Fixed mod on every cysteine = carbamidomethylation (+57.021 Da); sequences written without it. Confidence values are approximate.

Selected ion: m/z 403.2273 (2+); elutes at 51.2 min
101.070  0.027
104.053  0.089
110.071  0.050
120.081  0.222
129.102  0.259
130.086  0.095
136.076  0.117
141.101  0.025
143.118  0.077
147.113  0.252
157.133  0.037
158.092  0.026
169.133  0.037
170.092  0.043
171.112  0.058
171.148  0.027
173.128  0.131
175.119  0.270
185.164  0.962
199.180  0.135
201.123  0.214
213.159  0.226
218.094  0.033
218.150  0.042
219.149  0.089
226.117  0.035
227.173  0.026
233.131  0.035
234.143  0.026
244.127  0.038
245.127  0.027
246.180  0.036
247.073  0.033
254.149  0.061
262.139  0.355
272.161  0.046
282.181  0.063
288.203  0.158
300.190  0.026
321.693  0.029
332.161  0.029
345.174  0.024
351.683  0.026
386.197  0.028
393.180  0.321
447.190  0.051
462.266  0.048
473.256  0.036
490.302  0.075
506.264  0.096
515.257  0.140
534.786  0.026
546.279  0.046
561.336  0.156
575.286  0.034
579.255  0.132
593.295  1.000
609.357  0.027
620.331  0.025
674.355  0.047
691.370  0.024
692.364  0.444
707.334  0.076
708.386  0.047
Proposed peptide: IVSLMDK 99%
Chemical formula: C35H64N8O11S | Calculated monoisotopic mass: 804.4415 Da | Error: -1.8 ppm | Intensity explained: 64% | Bond coverage: 6 of 6 | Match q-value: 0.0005 | Observed mass: 804.440 Da
Annotated peaks: 104.05 (immonium M), 129.10 (y1-H2O+), 130.09 (y1-NH3+), 147.11 (y1+), 173.13 (internal-SL-CO), 185.16 (a2+), 201.12 (internal-SL), 213.16 (b2+), 244.13 (y2-H2O+), 247.07 (internal-MD), 262.14 (y2+), 282.18 (b3-H2O+), 300.19 (b3+), 332.16 (internal-SLM), 393.18 (y3+), 447.19 (internal-SLMD), 506.26 (y4+), 575.29 (y5-H2O+), 593.30 (y5+), 674.36 (y6-H2O+), 692.36 (y6+)

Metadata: Protease used: trypsin. The spectra come from Orbitrap Exploris 480, and fragmentation was by HCD.